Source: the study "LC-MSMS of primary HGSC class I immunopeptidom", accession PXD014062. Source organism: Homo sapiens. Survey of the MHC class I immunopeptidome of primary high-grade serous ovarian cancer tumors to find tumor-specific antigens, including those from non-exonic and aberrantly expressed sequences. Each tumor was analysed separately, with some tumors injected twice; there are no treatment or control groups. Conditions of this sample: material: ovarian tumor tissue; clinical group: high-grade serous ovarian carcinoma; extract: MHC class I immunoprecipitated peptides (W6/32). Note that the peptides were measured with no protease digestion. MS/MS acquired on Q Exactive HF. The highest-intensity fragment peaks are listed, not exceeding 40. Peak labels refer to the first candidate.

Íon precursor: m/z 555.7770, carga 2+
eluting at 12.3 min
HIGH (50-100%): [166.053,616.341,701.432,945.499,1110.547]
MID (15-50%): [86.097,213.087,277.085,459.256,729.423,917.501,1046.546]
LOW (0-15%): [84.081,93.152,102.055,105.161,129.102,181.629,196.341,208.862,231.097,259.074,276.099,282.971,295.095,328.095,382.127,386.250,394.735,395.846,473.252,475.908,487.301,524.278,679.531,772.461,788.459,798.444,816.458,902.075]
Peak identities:
y1 +M[+15.9949]	166.053
y2 +E	295.095
y3 +S	382.127
b3 +RTK	386.250
b4 +T	487.301
b5 +E	616.341
b6 +I	729.423
b7 +S	816.458
b8 +E	945.499
b8++	473.252
y2-CH4SO	231.097
y2-H2O	277.085
b7-H2O	798.444
a6	701.432
a7	788.459
a8	917.501
p	1110.547
Imm-K-NH3	84.081
Imm-L/I	86.097
Imm-E	102.055
Top hit: RTKTEISEM[+15.9949] - very high
Molecular formula: C44H79N13O18S
Precursor error: +0.7 ppm
Share of listed intensity explained: 77%
Bonds covered: 6 of 8
Neutral mass: 1109.539 Da
Order taken from the database: R1-K3